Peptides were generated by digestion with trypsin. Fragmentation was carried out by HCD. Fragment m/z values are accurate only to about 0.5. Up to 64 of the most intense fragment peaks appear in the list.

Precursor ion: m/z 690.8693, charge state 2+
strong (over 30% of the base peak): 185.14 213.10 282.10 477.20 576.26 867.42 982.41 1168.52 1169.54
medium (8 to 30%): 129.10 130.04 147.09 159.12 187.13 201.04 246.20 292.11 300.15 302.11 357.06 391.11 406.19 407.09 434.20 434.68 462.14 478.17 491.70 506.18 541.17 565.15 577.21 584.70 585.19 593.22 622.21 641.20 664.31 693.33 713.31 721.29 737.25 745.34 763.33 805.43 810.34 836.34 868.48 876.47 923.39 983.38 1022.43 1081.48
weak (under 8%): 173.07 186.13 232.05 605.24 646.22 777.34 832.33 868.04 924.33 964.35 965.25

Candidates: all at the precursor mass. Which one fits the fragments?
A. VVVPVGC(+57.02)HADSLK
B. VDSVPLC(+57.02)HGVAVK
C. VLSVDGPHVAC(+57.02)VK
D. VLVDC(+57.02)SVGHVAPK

Select C (VLSVDGPHVAC(+57.02)VK). Count of matched b and y ions: 3 for A, 5 for B, 20 for C and 6 for D.

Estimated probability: 99%
Ion assignments:
m/z 129.10: y1-H2O
m/z 130.04: y1-NH3
m/z 147.09: y1
m/z 185.14: a2
m/z 213.10: b2
m/z 246.20: y2
m/z 282.10: b3-H2O
m/z 300.15: b3
m/z 357.06: y6 2+
m/z 406.19: y3
m/z 434.20: y8 2+
m/z 477.20: y4
m/z 491.70: y9 2+
m/z 541.17: y10 2+
m/z 576.26: y5
m/z 577.21: y5 isotope
m/z 584.70: y11 2+
m/z 641.20: y12 2+
m/z 713.31: y6
m/z 777.34: a8
m/z 805.43: b8
m/z 810.34: y7
m/z 867.42: y8
m/z 876.47: a9
m/z 964.35: y9-H2O
m/z 965.25: y9-NH3
m/z 982.41: y9
m/z 983.38: y9 isotope
m/z 1081.48: y10
m/z 1168.52: y11
m/z 1169.54: y11 isotope